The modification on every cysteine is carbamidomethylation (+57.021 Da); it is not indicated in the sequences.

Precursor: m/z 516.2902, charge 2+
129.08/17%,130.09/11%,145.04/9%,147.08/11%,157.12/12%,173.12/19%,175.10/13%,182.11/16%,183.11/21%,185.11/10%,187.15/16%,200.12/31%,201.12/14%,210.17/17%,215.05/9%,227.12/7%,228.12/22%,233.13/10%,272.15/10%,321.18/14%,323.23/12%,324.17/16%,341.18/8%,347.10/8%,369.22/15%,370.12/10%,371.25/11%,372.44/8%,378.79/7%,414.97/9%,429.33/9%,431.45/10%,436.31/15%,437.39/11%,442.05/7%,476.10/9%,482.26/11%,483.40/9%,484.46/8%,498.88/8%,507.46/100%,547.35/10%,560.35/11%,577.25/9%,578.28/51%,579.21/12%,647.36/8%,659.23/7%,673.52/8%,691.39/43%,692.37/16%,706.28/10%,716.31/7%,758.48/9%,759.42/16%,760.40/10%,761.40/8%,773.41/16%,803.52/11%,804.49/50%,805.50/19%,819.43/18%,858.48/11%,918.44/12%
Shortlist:
  QVILAADSSK [0.99]
Modifications: none | Theoretical neutral mass: 1030.5659 Da | Cleavages seen: 5 of 9
Fragment assignments: 129.08 -> y1-H2O+, 147.08 -> y1+, 200.12 -> a2+, 210.17 -> b2-H2O+, 228.12 -> b2+, 321.18 -> y3+, 323.23 -> b3-H2O+, 324.17 -> b3-NH3+, 341.18 -> b3+, 436.31 -> b4-H2O+ or y4+, 507.46 -> precursor-H2O++, 578.28 -> y6+, 579.21 -> y6+ 13C, 673.52 -> y7-H2O+, 691.39 -> y7+, 692.37 -> y7+ 13C, 804.49 -> y8+, 805.50 -> y8+ 13C

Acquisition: The peptides result from digestion with trypsin. Instrument used: Orbitrap Fusion. Fragmentation used: HCD. Low-resolution MS/MS; allow 0.5 m/z on fragment masses.